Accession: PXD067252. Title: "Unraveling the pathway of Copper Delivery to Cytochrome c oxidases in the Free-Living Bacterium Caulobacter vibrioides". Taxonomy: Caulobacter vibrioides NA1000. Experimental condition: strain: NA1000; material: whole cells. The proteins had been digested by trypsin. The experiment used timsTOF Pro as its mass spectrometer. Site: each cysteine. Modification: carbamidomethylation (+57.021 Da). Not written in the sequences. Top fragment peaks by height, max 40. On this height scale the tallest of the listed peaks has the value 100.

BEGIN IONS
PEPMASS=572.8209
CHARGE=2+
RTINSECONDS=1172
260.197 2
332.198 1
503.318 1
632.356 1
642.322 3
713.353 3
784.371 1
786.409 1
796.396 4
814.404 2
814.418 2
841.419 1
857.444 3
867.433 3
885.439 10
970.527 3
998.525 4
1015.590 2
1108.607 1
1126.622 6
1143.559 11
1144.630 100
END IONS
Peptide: ERNIEATALK
Estimated probability: 0.99
Close rivals: none
Modified residues: none
Theoretical neutral mass: 1143.6248 Da
Explained intensity: 86%
Backbone bonds with an ion: 7 of 9
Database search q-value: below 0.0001
Protein: Ribonuclease E (rne, A0A0H3CAR6)
Location: 369-378
Observed mass: 1143.627 Da
Stretches of unproven order: R2-I4
Annotation:
- 260.197: y2+
- 503.318: y5+
- 632.356: y6+
- 642.322: b5+
- 713.353: b6+
- 786.409: a7+
- 796.396: b7-H2O+
- 814.404: b7+
- 857.444: a8+
- 867.433: b8-H2O+
- 885.439: b8+
- 970.527: a9+
- 998.525: b9+
- 1015.590: y9+
- 1144.630: prec+